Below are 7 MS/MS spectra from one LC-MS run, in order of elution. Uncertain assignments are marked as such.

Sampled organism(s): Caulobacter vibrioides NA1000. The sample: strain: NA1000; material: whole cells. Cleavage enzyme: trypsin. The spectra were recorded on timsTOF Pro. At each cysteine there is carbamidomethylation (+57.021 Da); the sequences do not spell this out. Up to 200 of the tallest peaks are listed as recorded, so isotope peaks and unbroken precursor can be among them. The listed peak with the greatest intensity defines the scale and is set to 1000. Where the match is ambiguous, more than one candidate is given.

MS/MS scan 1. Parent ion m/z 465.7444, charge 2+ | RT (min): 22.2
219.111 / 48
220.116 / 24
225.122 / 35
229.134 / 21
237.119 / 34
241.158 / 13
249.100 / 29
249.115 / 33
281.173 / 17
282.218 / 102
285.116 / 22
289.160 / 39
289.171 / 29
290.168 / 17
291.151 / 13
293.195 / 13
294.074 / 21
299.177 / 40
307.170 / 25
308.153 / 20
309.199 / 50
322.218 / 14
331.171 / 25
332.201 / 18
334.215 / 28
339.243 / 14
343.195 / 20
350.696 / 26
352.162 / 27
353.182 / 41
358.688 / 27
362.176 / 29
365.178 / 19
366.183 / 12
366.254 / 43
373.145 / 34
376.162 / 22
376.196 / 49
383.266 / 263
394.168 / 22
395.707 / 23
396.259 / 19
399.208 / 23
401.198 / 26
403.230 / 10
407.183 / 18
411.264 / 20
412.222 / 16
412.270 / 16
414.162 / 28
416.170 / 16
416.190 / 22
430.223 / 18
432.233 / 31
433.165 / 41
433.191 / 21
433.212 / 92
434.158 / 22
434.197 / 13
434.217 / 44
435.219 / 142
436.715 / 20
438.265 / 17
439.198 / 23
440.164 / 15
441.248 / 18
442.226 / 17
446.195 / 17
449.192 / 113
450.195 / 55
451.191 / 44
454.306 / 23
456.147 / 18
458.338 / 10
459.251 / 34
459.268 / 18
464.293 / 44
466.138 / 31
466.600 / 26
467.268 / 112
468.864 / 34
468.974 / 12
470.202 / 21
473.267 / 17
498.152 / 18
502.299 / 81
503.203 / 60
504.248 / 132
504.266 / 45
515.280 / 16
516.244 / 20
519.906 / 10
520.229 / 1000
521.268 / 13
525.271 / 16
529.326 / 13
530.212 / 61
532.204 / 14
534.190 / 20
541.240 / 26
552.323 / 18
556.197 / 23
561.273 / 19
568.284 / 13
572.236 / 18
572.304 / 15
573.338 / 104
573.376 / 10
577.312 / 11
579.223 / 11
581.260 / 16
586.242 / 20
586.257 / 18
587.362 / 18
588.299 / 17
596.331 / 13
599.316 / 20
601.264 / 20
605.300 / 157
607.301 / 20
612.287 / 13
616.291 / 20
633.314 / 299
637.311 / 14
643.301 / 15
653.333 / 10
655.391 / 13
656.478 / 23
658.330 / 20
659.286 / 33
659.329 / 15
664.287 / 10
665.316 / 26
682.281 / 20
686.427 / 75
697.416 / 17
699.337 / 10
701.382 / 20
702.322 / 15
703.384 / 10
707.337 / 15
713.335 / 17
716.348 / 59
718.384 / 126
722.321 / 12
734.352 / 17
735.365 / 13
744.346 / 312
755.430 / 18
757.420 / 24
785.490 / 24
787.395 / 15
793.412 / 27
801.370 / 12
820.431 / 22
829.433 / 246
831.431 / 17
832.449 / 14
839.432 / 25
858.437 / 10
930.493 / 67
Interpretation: TLT[-18.0106]IACNR
Confidence: highly likely, 85%
Precursor mass error: -1.1 ppm; Share of listed intensity explained: 33%; From protein: DUF2948 domain-containing protein (CCNA_02434, A0A0H3CAM6)
Marked peaks:
520.229	y4
633.314	y5
383.266	a4
829.433	y7
449.192	y3
503.203	y4-NH3
716.348	y6
450.195	y3+i
289.160	y2
411.264	b4
616.291	y5-NH3

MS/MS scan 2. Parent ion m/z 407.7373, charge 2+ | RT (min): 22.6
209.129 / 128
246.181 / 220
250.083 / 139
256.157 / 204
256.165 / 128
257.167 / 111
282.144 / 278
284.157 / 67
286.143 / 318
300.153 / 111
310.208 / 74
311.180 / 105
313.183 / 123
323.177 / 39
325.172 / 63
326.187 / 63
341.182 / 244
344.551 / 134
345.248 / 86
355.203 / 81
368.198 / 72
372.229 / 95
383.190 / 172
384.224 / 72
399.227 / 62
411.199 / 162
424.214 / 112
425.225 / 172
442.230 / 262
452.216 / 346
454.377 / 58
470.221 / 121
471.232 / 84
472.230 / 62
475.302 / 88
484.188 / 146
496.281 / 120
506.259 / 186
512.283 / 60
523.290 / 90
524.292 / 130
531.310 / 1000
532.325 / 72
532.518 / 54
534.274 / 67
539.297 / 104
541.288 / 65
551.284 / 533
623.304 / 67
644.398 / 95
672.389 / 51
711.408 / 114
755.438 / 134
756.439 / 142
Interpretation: ST[-18.0106]IGEVVK
Confidence: about even, 50%
Other contenders: S[-18.0106]TIGEVVK [about even, 40%]
From protein: Aminopeptidase (CCNA_02933, A0A0H3CBT6)
Marked peaks (top candidate):
531.310	y5
551.284	b6-H2O
452.216	b5-H2O
282.144	internal-IGE-H2O
442.230	a5
341.182	b4
246.181	y2
383.190	internal-T[-18.0106]IGE
256.165	a3
313.183	a4
470.221	b5
300.153	internal-IGE
644.398	y6
345.248	y3
284.157	b3
399.227	prec-NH3²⁺
323.177	b4-H2O

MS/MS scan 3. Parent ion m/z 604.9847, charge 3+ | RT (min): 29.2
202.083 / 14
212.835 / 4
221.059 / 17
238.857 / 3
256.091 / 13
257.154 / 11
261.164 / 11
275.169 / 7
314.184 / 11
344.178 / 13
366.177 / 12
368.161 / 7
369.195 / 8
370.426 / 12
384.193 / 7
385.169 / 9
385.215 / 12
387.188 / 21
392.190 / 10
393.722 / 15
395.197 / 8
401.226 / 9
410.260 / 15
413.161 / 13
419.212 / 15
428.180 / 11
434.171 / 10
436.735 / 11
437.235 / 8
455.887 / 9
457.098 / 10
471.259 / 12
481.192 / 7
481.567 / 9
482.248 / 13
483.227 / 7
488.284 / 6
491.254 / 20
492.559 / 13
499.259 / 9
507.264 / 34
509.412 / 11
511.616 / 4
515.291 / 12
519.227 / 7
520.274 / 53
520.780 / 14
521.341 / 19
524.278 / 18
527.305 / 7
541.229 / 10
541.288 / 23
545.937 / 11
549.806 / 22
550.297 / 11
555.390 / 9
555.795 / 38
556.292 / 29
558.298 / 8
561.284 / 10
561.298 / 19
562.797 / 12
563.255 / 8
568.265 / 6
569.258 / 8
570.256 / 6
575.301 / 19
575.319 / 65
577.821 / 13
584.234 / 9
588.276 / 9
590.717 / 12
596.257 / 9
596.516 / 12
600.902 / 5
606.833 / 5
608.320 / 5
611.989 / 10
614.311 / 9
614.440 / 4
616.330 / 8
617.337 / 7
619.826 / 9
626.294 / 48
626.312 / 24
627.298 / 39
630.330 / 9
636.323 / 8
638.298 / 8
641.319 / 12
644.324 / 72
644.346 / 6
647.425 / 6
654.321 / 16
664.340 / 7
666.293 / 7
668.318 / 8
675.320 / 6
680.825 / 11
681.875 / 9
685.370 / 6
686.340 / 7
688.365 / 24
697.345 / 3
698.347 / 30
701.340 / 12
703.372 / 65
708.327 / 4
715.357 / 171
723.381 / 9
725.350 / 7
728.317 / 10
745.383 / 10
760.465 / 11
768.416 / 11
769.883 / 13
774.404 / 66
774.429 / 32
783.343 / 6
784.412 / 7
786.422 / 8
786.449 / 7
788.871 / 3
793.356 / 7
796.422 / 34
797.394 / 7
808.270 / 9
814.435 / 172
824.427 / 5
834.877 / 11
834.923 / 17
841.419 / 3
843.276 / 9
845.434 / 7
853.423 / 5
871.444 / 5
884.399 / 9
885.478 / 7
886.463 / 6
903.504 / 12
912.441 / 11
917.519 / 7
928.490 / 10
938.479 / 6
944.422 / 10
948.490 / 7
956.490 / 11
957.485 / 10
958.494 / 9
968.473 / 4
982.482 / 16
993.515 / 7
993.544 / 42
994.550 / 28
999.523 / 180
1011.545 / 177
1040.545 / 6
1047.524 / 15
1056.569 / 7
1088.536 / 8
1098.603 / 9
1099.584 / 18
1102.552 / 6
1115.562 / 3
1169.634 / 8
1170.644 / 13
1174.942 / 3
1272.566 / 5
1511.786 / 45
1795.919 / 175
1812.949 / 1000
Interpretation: KGESLEAVAT[-18.0106]AAQSNVQK
Confidence: highly likely, 85%
Precursor mass error: -3.0 ppm; Share of listed intensity explained: 57%; From protein: Parvulin-like PPIase (CCNA_01971, A0A0H3C975)
Marked peaks:
1812.949	prec
999.523	y10
814.435	b8
715.357	b7
644.324	b6
774.404	y7
575.319	y5
703.372	y6
520.274	b11²⁺
555.795	b12²⁺
796.422	b8-H2O
698.347	b7-NH3
556.292	b12²⁺+i
626.312	b6-H2O
541.288	y11-NH3²⁺
549.806	y11²⁺
387.188	internal-GESL
491.254	y10-H2O²⁺
654.321	b14-H2O²⁺
982.482	y10-NH3
520.780	b11²⁺+i
769.883	b16²⁺
515.291	b5
641.319	y13-NH3²⁺
471.259	y4-NH3
928.490	y9
385.169	b4-NH3
1098.603	y11
619.826	b13²⁺
558.298	y5-NH3
616.330	a6
1169.634	y12
845.434	y8
275.169	y2
384.193	b4-H2O
797.394	b8-NH3
885.478	b9
686.340	y6-NH3
685.370	y6-H2O
488.284	y4
697.345	b7-H2O

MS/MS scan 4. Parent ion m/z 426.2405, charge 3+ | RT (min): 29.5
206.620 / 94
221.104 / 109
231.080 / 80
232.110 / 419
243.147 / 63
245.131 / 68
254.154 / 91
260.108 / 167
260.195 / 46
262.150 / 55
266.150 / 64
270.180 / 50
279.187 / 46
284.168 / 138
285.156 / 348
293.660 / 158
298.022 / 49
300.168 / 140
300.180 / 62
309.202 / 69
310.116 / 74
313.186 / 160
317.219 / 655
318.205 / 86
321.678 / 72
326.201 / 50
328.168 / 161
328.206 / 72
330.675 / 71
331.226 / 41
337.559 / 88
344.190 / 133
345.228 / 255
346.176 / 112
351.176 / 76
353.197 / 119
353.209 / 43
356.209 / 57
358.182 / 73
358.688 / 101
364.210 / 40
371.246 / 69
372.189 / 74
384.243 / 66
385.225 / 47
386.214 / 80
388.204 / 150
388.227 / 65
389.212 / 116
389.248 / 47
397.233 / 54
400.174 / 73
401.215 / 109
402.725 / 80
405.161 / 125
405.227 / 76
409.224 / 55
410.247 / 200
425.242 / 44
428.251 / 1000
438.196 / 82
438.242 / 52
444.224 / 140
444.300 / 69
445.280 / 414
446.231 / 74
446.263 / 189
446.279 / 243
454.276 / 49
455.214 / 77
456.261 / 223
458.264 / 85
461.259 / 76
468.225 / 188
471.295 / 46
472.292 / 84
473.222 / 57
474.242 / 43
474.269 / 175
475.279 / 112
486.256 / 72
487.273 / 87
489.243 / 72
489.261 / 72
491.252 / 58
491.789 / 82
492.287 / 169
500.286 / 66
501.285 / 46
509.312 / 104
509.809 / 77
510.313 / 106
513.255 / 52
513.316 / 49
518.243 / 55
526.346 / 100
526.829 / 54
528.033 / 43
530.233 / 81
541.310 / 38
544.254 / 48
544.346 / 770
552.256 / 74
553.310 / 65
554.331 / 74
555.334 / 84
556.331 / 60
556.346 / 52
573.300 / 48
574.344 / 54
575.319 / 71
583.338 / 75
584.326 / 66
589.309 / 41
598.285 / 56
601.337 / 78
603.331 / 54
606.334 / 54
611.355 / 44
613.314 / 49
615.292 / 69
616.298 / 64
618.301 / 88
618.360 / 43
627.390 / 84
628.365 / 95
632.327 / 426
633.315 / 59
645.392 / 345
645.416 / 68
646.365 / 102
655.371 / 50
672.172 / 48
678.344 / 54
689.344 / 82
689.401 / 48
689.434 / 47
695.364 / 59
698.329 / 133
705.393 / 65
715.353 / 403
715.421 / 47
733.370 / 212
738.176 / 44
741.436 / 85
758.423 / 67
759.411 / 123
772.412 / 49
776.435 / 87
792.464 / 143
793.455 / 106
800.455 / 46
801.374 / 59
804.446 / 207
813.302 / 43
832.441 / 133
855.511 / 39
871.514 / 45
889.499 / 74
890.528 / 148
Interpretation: CVKPFTVQGLK
Confidence: almost certain, 99%
Precursor mass error: -1.0 ppm; Share of listed intensity explained: 41%; From protein: Chemotaxis receiver domain protein cheYII (CCNA_00446, A0A0H3C4P3); Cleavage: one end was not made by the enzyme
Marked peaks:
428.251	y4-NH3
544.346	y5
317.219	y3
632.327	b5
232.110	a2
445.280	y4
715.353	b6-H2O
285.156	internal-VQG
645.392	y6
733.370	b6
804.446	a7
468.225	b4-NH3
474.269	internal-KPFT
260.108	b2
328.168	internal-PFT-H2O
388.204	b3
792.464	y7
832.441	b7
346.176	internal-PFT
509.312	y9²⁺
628.365	y6-NH3
472.292	internal-VKPF
627.390	y6-H2O
509.809	y9²⁺+i
358.182	b6-H2O²⁺
615.292	b5-NH3
245.131	internal-PF
388.227	y7-NH3²⁺
260.195	y2
871.514	y8-H2O

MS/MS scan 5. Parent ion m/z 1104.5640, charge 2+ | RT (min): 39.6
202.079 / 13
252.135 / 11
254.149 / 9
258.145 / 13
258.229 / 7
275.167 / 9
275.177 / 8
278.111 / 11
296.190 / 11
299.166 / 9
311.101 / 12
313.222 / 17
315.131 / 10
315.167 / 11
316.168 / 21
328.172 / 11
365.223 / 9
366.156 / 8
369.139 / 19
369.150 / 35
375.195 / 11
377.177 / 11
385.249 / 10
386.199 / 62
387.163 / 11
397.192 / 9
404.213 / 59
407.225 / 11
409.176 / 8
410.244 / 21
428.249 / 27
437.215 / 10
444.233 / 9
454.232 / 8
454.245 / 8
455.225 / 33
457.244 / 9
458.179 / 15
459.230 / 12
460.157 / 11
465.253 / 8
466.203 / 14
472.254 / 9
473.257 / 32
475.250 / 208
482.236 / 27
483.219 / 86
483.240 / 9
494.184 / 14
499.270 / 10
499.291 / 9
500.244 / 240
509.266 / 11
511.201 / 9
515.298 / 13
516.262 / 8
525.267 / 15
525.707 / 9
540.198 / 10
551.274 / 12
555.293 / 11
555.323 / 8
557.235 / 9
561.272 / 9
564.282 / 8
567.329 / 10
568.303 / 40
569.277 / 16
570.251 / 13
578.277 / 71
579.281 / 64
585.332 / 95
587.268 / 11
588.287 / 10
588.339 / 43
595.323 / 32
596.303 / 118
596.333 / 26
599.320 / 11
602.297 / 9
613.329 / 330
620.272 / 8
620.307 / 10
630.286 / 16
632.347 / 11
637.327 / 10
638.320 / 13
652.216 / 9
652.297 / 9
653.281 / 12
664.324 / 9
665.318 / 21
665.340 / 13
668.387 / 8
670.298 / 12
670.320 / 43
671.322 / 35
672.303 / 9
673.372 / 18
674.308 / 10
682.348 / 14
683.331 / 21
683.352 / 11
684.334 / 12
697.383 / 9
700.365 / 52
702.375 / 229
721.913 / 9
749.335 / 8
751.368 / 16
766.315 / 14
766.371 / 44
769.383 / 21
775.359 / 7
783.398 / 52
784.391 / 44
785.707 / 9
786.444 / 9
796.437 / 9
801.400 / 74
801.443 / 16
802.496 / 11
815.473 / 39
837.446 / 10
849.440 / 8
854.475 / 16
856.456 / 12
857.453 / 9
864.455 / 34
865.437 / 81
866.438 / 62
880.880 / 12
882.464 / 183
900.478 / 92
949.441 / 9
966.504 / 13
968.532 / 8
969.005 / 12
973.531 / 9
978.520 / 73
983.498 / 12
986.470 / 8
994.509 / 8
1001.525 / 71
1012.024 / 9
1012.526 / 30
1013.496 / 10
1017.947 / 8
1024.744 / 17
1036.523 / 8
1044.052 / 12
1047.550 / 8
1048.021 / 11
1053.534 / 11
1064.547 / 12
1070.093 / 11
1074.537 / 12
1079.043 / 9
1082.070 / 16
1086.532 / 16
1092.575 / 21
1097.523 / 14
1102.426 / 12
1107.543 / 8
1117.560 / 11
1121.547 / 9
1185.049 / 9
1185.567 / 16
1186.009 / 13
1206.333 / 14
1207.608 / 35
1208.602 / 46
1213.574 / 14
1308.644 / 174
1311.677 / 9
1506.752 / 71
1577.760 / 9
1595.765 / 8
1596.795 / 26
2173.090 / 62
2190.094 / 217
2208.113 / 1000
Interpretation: NASNLISTVTN[+0.9840]NYINIAEQK
Confidence: more likely than not, 70%
Other contenders: NASNLISTVTNN[+0.9840]YINIAEQK [less likely, 30%]
From protein: TonB-dependent outer membrane receptor (CCNA_01155, A0A0H3C8S1)
Marked peaks (top candidate):
2208.113	prec
613.329	b6
500.244	b5
702.375	y6
475.250	y4
882.464	b9-H2O
1308.644	y11
596.303	b6-NH3
585.332	a6
900.478	b9
483.219	b5-NH3
801.400	b8
978.520	y8
1506.752	b14
1001.525	b10
386.199	y3-H2O
404.213	y3
783.398	b8-H2O
700.365	b7
1208.602	y10+i
784.391	b8-NH3
588.339	y5
815.473	y7
369.150	b4-H2O
1207.608	y10
595.323	b6-H2O
428.249	internal-SNLI
482.236	b5-H2O
683.331	b7-NH3
1092.575	y9
494.184	internal-TN[+0.9840]NY
1213.574	b12-NH3
682.348	b7-H2O
258.145	y2-NH3
983.498	b10-H2O
1074.537	y9-H2O
684.334	b7-NH3+i
278.111	internal-NY
315.167	internal-SNL
683.352	b7-H2O+i
387.163	b4
275.167	y2
457.244	y4-H2O
483.240	b5-H2O+i
973.531	a10
1012.024	y18²⁺
1577.760	y14-H2O
472.254	a5
1047.550	y19²⁺
1595.765	y14

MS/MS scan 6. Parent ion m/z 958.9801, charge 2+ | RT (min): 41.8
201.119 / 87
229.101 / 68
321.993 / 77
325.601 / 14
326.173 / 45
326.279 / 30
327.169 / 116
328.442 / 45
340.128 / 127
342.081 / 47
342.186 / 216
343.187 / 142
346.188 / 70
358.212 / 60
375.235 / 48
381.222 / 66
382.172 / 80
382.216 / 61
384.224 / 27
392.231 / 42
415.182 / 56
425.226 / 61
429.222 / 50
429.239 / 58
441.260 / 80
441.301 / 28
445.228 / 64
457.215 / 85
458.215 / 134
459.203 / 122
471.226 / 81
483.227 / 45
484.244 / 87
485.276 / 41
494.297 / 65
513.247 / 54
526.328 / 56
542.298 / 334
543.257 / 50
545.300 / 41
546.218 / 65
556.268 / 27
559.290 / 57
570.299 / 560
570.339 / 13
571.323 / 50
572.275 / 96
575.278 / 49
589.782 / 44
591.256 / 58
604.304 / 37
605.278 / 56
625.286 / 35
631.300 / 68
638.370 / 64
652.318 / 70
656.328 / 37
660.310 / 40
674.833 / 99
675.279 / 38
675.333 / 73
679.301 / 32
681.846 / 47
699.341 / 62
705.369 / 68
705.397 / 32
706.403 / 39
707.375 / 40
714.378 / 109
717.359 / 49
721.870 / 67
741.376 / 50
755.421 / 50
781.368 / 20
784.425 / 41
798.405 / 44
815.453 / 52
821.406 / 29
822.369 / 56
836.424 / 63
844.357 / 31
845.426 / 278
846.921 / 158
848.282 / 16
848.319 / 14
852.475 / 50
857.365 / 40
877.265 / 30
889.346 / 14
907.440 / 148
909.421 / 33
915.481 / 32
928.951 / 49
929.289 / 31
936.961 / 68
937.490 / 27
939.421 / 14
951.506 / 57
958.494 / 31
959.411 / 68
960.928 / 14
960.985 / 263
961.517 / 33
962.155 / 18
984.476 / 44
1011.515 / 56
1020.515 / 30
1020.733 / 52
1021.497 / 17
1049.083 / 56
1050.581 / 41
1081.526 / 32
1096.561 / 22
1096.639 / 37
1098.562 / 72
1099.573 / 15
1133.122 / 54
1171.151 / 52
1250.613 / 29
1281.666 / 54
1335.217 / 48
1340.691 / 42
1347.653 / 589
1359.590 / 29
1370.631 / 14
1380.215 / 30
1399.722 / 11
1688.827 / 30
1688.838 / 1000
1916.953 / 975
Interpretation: VEPMLPETLSN[+0.9840]GLCSLR
Confidence: about even, 45%
Marked peaks:
1688.838	y15
1916.953	prec
1347.653	y12
570.299	b5
342.186	internal-PML
907.440	y8
457.215	b4
471.226	internal-EPML
705.369	y6
721.870	y13-H2O²⁺
836.424	y15-NH3²⁺
358.212	y3-NH3
375.235	y3
326.173	b3
1020.515	y9
1250.613	y11

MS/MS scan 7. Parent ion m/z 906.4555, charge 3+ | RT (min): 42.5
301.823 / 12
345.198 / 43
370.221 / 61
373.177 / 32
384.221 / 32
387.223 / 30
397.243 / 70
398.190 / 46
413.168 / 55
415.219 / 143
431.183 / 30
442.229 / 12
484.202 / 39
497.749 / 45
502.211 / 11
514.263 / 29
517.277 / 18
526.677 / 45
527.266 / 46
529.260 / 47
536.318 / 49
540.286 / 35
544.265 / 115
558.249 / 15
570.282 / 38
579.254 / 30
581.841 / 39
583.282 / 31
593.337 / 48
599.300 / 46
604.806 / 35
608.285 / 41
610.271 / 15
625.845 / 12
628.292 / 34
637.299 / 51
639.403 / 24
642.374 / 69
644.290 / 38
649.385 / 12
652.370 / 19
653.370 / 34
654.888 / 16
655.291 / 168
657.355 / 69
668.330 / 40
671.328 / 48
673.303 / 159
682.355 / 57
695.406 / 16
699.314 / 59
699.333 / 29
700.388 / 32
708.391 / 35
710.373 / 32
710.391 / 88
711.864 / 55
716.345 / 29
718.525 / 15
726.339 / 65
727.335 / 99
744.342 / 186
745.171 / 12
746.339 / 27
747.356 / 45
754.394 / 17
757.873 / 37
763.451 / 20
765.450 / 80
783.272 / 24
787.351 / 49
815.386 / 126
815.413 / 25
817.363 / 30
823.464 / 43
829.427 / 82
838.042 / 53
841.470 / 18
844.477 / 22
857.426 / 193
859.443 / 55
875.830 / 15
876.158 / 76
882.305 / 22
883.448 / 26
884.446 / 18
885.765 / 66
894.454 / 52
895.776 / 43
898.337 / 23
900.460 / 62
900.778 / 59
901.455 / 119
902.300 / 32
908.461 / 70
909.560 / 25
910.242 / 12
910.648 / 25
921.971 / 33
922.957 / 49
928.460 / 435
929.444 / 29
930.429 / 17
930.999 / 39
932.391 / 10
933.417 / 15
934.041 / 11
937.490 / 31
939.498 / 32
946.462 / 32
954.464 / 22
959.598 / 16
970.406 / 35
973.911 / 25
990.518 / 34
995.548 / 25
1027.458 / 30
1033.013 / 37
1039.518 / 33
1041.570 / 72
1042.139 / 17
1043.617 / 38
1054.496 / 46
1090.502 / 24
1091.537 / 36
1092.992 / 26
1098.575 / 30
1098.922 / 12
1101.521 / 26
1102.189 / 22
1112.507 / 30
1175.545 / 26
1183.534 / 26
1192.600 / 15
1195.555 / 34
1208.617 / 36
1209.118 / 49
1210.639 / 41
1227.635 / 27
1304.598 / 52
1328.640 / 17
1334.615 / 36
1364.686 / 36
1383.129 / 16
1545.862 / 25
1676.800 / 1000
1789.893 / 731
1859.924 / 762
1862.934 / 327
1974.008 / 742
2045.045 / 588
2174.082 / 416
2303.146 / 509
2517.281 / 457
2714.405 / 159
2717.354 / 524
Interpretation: AETLEEAIALPSEHQYGN[+0.9840]GVAIFTR
Confidence: more likely than not, 80%
Marked peaks:
1676.800	y15
1974.008	y18
1789.893	y16
2045.045	y19
2717.354	prec
2303.146	y21
2517.281	y23
928.460	b9
2174.082	y20
857.426	b8
744.342	b7
655.291	b6-H2O
673.303	b6
415.219	b4
544.265	b5
829.427	a8
726.339	b7-H2O
900.460	prec-H2O³⁺
900.778	prec-NH3³⁺
682.355	y12²⁺
536.318	y4
1209.118	y22²⁺+i
345.198	y6-NH3²⁺
1091.537	b21²⁺
1208.617	y22²⁺
604.806	y11-H2O²⁺
921.971	y17-H2O²⁺
387.223	a4
579.254	internal-PSEHQ
1098.575	y10
716.345	a7
763.451	y7